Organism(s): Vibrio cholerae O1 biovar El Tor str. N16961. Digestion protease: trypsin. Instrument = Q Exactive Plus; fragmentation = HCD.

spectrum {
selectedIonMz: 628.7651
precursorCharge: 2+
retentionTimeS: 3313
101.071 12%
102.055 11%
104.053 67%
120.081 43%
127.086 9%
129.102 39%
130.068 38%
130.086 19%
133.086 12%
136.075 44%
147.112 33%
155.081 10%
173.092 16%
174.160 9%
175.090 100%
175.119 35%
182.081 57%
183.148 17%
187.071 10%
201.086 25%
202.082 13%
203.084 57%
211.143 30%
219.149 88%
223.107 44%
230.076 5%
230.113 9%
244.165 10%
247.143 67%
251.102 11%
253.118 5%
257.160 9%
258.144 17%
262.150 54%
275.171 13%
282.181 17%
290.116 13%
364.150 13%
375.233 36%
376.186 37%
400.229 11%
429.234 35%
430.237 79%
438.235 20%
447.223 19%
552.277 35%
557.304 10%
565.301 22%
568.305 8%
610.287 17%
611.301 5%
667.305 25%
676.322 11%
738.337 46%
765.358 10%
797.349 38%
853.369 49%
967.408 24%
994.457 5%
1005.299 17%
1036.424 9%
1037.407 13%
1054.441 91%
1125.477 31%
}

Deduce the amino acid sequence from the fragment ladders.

Precursor neutral mass is 1255.516 Da (m/z 628.7651, charge state 2+).

y ions, from the C-terminus, starting at water plus a proton (19.018):
y1 147.112: +128.094 = K
y2 275.171: +128.059 = Q
y3 438.235: +163.064 = Y
y4 552.277: +114.042 = N
y5 667.305: +115.028 = D
y6 738.337: +71.032 = A
y7 853.369: +115.032 = D
y8 967.408: +114.039 = N
y9 1054.441: +87.033 = S
y10 1125.477: +71.036 = A
Going from the last y ion to the whole peptide (MH+): 131.05 = M

b-ion ladder, read starting at the N-terminus, from a single proton (1.007):
b2 203.084: +202.077 = tentatively A + M, or C + V, or D + S, or T + T, order unknown
b3 290.116: +87.032 = S

matched_peptide = MASNDADNYQK; calculated_mass = 1255.514 Da.

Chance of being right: 99%
Interpreted peaks:
101.071,imm(Q)
104.053,imm(M)
129.102,y1-H2O
130.086,y1-NH3
136.075,imm(Y)
147.112,y1
175.090,a2
203.084,b2
257.160,y2-H2O
258.144,y2-NH3
275.171,y2
290.116,b3
438.235,y3
552.277,y4
667.305,y5
738.337,y6
853.369,y7
967.408,y8
1036.424,y9-H2O
1037.407,y9-NH3
1054.441,y9
1125.477,y10